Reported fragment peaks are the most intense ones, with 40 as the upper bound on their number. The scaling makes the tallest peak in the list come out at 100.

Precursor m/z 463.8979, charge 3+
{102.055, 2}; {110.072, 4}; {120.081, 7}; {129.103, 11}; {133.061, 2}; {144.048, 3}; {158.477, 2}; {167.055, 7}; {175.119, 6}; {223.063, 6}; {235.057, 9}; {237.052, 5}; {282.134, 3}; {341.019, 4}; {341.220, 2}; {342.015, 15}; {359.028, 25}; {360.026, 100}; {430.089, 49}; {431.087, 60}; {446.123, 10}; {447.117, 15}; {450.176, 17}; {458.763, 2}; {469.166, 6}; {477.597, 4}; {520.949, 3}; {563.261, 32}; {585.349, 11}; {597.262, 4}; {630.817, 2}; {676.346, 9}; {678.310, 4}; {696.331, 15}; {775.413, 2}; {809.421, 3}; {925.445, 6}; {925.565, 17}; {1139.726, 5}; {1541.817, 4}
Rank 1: EGGNEKVILC(+57.02)DR [0.99]
Share of listed intensity explained: 20%; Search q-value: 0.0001; Organism: Escherichia coli; Precursor neutral mass: 1388.672 Da
Annotated peaks: 102.055 is a1, 175.119 is y1, 282.134 is y4 2+, 450.176 is y3, 469.166 is b5-H2O, 563.261 is y4, 597.262 is b6-H2O, 630.817 is y11 2+, 676.346 is y5, 696.331 is b7-H2O, 775.413 is y6, 809.421 is b8-H2O

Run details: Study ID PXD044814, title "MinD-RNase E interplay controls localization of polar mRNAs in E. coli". The analysed material came from Escherichia coli. Sample conditions: strain: chi1488 (minicell-producing); material: minicells (cell poles); extract: anti-GFP pull-down of MS2-GFP-bound RNA, on-bead tryptic digest. Proteins were proteolysed with trypsin. The data come from Q Exactive Plus. Fragments with a clear isotope pattern were recalculated as singly charged ions.